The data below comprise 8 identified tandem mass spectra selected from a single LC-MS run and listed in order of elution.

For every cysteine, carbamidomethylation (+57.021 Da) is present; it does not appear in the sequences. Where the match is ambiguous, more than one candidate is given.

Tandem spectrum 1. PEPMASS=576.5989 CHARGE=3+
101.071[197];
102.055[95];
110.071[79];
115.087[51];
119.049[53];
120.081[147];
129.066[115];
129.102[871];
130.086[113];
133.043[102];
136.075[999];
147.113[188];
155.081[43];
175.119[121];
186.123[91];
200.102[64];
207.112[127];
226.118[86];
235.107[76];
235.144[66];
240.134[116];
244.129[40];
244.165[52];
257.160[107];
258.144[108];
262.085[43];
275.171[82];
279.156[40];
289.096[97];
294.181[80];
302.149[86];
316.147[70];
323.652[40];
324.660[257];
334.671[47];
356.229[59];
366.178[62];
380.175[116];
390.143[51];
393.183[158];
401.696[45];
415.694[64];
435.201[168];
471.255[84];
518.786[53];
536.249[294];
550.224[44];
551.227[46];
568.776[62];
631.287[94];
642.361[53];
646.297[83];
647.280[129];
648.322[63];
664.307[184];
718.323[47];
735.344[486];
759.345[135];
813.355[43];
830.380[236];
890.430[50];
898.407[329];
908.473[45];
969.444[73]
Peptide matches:
- AGKVDCQAYAQTCQK (confidence 0.99)
Fragment ions: a2 101.071; b3-18^2 120.081; b2 129.066; y1-18 129.102; y1-17 130.086; Imm-C(cam) 133.043; Imm-Y 136.075; y1 147.113; internal GK 186.123; internal QA 200.102; internal AY-28 207.112; internal AY 235.107; b3-17 240.134; b3 257.160; y2-17 258.144; internal TC 262.085; y2 275.171; internal CQ 289.096; b6^2 316.147; y5-18^2 323.652; b4 356.229; b7^2 380.175; internal QTC 390.143; b8^2 415.694; y3 435.201; b5 471.255; y4 536.249; b6 631.287; y5-18 646.297; y5-17 647.280; y5 664.307; y6-17 718.323; y6 735.344; b7 759.345; b8-17 813.355; b8 830.380; y7 898.407; y8 969.444

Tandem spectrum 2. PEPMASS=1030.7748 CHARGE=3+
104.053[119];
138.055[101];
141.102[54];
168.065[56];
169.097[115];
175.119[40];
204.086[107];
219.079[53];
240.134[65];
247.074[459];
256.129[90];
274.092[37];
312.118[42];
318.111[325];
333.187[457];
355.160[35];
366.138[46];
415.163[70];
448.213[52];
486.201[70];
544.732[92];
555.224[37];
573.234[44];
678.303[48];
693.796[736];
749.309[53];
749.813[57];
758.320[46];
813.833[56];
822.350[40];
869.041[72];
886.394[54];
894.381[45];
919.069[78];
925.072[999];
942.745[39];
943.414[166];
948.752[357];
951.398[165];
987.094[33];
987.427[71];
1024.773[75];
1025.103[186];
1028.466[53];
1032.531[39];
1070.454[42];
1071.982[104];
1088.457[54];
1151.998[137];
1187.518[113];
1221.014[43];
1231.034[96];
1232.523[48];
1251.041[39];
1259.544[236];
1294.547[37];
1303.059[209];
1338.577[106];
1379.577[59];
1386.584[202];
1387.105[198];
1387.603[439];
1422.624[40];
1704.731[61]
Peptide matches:
- MDAPASGSACSGLNKQEPGGSHGSETEDTGR (confidence 0.99)
Fragment ions: Imm-M 104.053; internal AP-28 141.102; internal AP 169.097; y1 175.119; a2 219.079; internal APA 240.134; b2 247.074; internal PAS 256.129; b3 318.111; y3 333.187; internal QEP 355.160; b4 415.163; y4 448.213; b5 486.201; y10^2 544.732; b6-18 555.224; b6 573.234; y6 678.303; y14^2 693.796; y15-18^2 749.309; y15-18^2 M+1 749.813; y15^2 758.320; y16-17^2 813.833; y16^2 822.350; y17^2 886.394; y8 894.381; y28^3 925.072; y18^2 943.414; y29^3 948.752; y9 951.398; y30^3 987.094; y30^3 M+1 987.427; precursor-18^3 1024.773; precursor-17^3 1025.103; y20^2 1028.466; b22^2 1070.454; y21^2 1071.982; y10 1088.457; y22^2 1151.998; y23^2 1187.518; y24^2 1231.034; y25-17^2 1251.041; y25^2 1259.544; y26-17^2 1294.547; y26^2 1303.059; y27^2 1338.577; b28^2 1379.577; y14 1386.584; y28^2 1387.105; y28^2 M+1 1387.603; y29^2 1422.624; b17 1704.731

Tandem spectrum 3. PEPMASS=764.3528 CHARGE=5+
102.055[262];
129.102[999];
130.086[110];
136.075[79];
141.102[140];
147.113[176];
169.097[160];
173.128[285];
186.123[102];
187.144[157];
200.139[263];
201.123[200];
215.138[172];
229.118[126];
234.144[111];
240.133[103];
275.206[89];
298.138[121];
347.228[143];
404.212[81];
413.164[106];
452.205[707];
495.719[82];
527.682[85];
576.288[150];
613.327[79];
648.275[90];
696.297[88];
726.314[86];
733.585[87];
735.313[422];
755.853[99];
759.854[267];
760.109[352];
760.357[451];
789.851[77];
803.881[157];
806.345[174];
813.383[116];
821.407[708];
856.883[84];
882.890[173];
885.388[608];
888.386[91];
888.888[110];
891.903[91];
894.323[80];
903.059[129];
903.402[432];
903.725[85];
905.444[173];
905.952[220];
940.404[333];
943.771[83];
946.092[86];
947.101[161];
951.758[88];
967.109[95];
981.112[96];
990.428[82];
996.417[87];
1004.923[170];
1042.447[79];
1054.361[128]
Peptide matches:
- GKQAEVANQETKEDLPAEN[Deamidated]GETKTEESPASDEAGEK (confidence 0.90)
Fragment ions: Imm-E 102.055; y1-18 129.102; y1-17 130.086; y1 147.113; b2-17 169.097; b2 186.123; internal EV-28 201.123; internal EV 229.118; internal PAE 298.138; y4 404.212; internal PAEN[Deamidated] 413.164; y9^2 452.205; y10^2 495.719; b6 613.327; y6 648.275; y21^3 726.314; y7 735.313; b14-18^2 755.853; y15^2 789.851; y8 806.345; b15^2 821.407; y17^2 882.890; y9-18 885.388; y9 903.402; b17^2 905.444; b17^2 M+1 905.952; y18^2 940.404; y10 990.428; y19-17^2 996.417; y19^2 1004.923

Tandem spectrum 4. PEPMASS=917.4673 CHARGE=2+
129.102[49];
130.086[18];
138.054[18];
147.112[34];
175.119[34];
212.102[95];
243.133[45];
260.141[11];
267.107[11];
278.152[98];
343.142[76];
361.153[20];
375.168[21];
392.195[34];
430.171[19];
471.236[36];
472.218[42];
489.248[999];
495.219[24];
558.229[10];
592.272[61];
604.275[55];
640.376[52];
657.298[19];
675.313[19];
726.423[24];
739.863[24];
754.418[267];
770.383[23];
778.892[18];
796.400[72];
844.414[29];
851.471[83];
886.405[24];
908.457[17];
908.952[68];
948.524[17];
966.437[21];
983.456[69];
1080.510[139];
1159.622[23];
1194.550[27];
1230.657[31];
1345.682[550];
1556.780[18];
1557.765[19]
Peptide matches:
- IELQRNPPPNADPNMK (confidence 0.99)
Fragment ions: y1-18 129.102; y1-17 130.086; y1 147.112; internal NP 212.102; b2 243.133; y2-18 260.141; y2 278.152; internal PNM 343.142; y3-17 375.168; y3 392.195; y4-18 471.236; y4-17 472.218; y4 489.248; internal PPNAD 495.219; internal PPPNAD 592.272; y5 604.275; b5 640.376; y6-18 657.298; y6 675.313; a6 726.423; y13^2 739.863; b6 754.418; b14-17^2 770.383; b14^2 778.892; y14^2 796.400; b15^2 844.414; b7 851.471; y8 886.405; precursor-18^2 908.457; precursor-17^2 908.952; b8 948.524; y9-17 966.437; y9 983.456; y10 1080.510; b10 1159.622; y11 1194.550; b11 1230.657; b12 1345.682; b14 1556.780

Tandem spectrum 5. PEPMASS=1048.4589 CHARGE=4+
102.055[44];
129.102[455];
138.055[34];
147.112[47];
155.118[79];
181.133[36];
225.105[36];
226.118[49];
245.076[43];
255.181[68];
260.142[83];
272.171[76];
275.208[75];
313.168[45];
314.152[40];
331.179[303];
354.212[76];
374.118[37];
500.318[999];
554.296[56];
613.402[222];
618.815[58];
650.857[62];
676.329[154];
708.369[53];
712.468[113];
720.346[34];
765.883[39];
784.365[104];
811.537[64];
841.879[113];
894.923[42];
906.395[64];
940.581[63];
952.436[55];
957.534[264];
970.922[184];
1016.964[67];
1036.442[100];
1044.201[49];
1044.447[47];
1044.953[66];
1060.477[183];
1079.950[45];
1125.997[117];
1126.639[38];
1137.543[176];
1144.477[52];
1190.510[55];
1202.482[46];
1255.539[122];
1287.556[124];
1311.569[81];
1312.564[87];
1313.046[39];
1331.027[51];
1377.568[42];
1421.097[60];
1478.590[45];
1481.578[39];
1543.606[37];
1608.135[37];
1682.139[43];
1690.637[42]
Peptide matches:
- KMAPPPKEVEEDSEDEEMSEDEEDDSSGEEVVIPQKK (confidence 0.99)
Fragment ions: Imm-E 102.055; y1-18 129.102; y1 147.112; internal PQ 226.118; internal ED 245.076; b2 260.142; y2 275.208; b3-18 313.168; b3-17 314.152; b3 331.179; internal PQK 354.212; internal EED 374.118; y4 500.318; b10^2 554.296; y5 613.402; b11^2 618.815; y12^2 650.857; b12^2 676.329; y13^2 708.369; y6 712.468; y14^2 765.883; b14^2 784.365; y7 811.537; b15^2 841.879; y16^2 894.923; b16^2 906.395; y8 940.581; y17^2 952.436; b17^2 970.922; y18^2 1016.964; b18^2 1036.442; precursor-17^4 1044.201; precursor-17^4 M+1 1044.447; y19^2 1060.477; b19^2 1079.950; y20^2 1125.997; y10 1126.639; b20^2 1144.477; y21^2 1190.510; y34^3 1287.556; b23^2 1331.027; b30-17^2 1682.139; b30^2 1690.637

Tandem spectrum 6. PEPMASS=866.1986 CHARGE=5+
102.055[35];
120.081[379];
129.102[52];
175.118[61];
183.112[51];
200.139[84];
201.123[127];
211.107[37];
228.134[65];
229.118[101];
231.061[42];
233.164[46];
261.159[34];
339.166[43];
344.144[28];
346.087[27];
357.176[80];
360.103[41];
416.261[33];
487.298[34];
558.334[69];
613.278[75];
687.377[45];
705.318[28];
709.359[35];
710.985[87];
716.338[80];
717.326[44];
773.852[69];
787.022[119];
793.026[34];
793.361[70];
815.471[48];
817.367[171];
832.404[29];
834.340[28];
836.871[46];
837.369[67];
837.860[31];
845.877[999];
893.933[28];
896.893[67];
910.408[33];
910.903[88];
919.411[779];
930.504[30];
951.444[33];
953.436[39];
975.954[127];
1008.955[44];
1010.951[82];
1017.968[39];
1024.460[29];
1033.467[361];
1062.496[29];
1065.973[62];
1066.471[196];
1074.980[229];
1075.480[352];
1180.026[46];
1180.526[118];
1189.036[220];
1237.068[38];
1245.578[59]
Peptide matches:
- QVEPPAKKPATPAEDDEDDDIDLFGSDNEEEDKEAAQLR (confidence 0.90)
Fragment ions: Imm-E 102.055; Imm-F 120.081; y1 175.118; a2 200.139; internal VE-28 201.123; b2-17 211.107; b2 228.134; internal VE 229.118; internal DD 231.061; internal LF-28 233.164; internal LF 261.159; b3-18 339.166; internal DDI 344.144; internal DDD 346.087; b3 357.176; internal EDD 360.103; y3 416.261; y4 487.298; y5 558.334; y16^3 613.278; y6 687.377; y12^2 716.338; y13^2 773.852; b22^3 793.026; b22^3 M+1 793.361; y7 815.471; y14^2 817.367; y15-18^2 836.871; y15-17^2 837.369; y15^2 845.877; b17-17^2 893.933; y16-18^2 910.408; y16-17^2 910.903; y16^2 919.411; y8 930.504; b18-17^2 951.444; y17^2 975.954; b19-17^2 1008.955; y18-18^2 1024.460; y18^2 1033.467; b20-18^2 1065.973; b20-17^2 1066.471; b20^2 1074.980; b20^2 M+1 1075.480; b22-18^2 1180.026; b22-17^2 1180.526; b22^2 1189.036; b23-17^2 1237.068; b23^2 1245.578

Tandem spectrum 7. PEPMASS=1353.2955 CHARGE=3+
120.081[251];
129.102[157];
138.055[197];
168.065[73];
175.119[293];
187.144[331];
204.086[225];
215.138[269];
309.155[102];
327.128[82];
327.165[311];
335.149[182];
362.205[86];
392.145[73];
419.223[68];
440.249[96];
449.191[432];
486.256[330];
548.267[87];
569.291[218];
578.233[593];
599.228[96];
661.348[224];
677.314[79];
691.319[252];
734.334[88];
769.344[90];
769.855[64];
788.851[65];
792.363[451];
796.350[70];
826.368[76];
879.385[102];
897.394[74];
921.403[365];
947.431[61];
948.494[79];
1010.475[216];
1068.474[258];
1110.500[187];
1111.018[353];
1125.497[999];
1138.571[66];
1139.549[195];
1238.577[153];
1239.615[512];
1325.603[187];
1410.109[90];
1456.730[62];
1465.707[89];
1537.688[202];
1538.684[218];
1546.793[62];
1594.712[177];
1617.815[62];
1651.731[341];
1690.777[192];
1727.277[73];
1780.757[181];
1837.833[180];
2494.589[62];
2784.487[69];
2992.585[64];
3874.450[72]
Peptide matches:
- TLFEDAGYLKTPEENEPTQLEGGPDSLGFETLENCR with an M+1 precursor (confidence 0.90)
Fragment ions: Imm-F 120.081; y1 175.119; a2 187.144; b2 215.138; internal PTQ-18 309.155; internal GGPD 327.128; internal PTQ 327.165; y2 335.149; b3 362.205; internal FED 392.145; internal PTQL 440.249; y3 449.191; internal PTQLE 569.291; y4 578.233; internal PEENE 599.228; b6 677.314; y5 691.319; b7 734.334; y13^2 769.344; y14-18^2 788.851; y6 792.363; y15^2 826.368; b8-18 879.385; b8 897.394; y7 921.403; y17^2 947.431; b9 1010.475; y8 1068.474; y20^2 1110.500; y9 1125.497; b10 1138.571; y10 1238.577; b11 1239.615; y11 1325.603; b13 1465.707; y13 1537.688; y13 M+1 1538.684; y14 1594.712; y15 1651.731; y30^2 1690.777; y16 1780.757; b16 1837.833

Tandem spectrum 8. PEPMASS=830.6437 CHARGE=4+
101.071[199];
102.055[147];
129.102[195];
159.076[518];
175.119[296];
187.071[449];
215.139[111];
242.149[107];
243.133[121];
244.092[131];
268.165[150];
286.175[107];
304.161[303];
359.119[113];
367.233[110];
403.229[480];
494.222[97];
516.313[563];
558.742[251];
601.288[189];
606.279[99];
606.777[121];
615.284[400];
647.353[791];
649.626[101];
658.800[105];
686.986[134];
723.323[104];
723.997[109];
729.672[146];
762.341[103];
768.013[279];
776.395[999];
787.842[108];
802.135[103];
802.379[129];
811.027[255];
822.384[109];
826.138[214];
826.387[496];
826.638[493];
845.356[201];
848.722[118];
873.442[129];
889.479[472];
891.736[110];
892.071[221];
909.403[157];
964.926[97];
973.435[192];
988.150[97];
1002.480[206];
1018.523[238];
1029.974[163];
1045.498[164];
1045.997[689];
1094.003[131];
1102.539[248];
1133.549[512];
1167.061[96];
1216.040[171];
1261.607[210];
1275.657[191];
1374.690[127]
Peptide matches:
- DAGDKDKEQELSEEDKQLQDELEMLVER (confidence 0.99)
Fragment ions: Imm-Q 101.071; Imm-E 102.055; a2 159.076; y1 175.119; b2 187.071; internal EL-28 215.139; internal QL 242.149; internal EL 243.133; b3 244.092; y2 304.161; b4 359.119; y3 403.229; b9^2 494.222; y4 516.313; b10^2 558.742; b11-18^2 606.279; b11-17^2 606.777; b11^2 615.284; y5 647.353; b12^2 658.800; b18^3 686.986; b13^2 723.323; b19^3 729.672; b20^3 768.013; y6 776.395; b14^2 787.842; b21^3 811.027; precursor-18^4 826.138; precursor-17^4 826.387; precursor-17^4 M+1 826.638; b15^2 845.356; b22^3 848.722; y14^2 873.442; y7 889.479; b23^3 891.736; b23^3 M+1 892.071; b16^2 909.403; b17-17^2 964.926; b17^2 973.435; y16^2 1002.480; y8 1018.523; b18^2 1029.974; y17^2 1045.997; b19^2 1094.003; y18^2 1102.539; y9 1133.549; y19^2 1167.061; b21^2 1216.040; y10 1261.607; y11 1374.690

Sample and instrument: This sample is of Homo sapiens origin. The sample: method: strong cation exchange fractionation; extract: strong cation exchange peptide fraction; fraction: SCX fraction 4. Protein digestion was performed with trypsin. Fragmentation technique: HCD.